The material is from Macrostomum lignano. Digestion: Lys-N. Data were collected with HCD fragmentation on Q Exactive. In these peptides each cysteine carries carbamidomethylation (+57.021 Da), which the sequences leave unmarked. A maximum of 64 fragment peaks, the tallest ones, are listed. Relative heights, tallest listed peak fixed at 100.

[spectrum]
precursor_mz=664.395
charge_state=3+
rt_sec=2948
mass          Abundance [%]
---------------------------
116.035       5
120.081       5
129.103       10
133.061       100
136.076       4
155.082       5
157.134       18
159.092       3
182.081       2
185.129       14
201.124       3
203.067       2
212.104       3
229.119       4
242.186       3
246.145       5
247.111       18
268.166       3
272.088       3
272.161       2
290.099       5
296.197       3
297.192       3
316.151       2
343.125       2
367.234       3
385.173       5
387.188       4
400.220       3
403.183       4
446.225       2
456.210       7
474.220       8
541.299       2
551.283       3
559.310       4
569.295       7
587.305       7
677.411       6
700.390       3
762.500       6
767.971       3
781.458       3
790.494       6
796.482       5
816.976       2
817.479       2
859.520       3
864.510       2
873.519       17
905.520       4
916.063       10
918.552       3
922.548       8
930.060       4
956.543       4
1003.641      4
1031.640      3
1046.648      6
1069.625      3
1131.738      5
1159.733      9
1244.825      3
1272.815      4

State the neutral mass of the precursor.
Taking the proton mass 1.00728 off the m/z and then multiplying by 3 gives 1990.163 Da.

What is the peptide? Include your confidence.
1. LASDSIIKQIPRVLGPGLN	99%

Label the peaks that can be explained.
mz,ion
133.06,y1
157.13,a2
873.52,b17^2
185.13,b2
922.55,y9
474.22,b5
569.30,b6-H2O
456.21,b5-H2O
587.31,b6
796.48,b15^2
246.15,y2
116.04,y1-NH3
290.10,internal SDS
155.08,internal GP
403.18,internal SDSI
956.54,b9
387.19,b4
905.52,y9-NH3
930.06,b18^2
229.12,y2-NH3
559.31,a6
367.23,internal VLGP
400.22,y4
242.19,internal IK
201.12,internal SI
272.09,internal SDS-H2O
212.10,internal GPG
767.97,b14^2
700.39,b7
268.17,internal LGP
1069.63,b10
203.07,internal SD
864.51,b17-H2O^2
316.15,internal DSI
446.23,a5
272.16,b3

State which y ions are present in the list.
y1, y2, y4 and y9.

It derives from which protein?
Large ribosomal subunit protein uL1 (A0A1I8HH08), residues 2181 to 2199; number of other genes with the same peptide: 6.